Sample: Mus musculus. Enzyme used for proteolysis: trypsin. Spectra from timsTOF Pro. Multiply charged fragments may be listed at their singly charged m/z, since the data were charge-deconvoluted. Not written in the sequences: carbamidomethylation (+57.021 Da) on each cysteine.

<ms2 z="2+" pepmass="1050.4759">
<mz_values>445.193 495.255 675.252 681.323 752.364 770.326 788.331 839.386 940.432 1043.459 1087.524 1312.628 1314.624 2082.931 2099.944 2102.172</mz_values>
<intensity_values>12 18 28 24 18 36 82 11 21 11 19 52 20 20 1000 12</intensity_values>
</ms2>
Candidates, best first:
* DK(hib)DDDLPQFTSAGESFNK	high, 90%
Precursor mass error: +2.0 ppm; Explained intensity: 95%; Backbone bonds with an ion: 9 of 17; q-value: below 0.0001; From protein: Cytosol aminopeptidase (Lap3, Q9CPY7); Location: 44-61; Stretches of unproven order: D1-D3, P7-Q8, G13-E14, S15-K18
Peaks accounted for: {"b(3)": 445.193, "y(4)": 495.255, "b(5)": 675.252, "y(6)": 681.323, "y(7)": 752.364, "b(6)-H2O": 770.326, "b(6)": 788.331, "y(8)": 839.386, "y(9)": 940.432, "y(10)": 1087.524, "y(12)": 1312.628, "parent": 2099.944}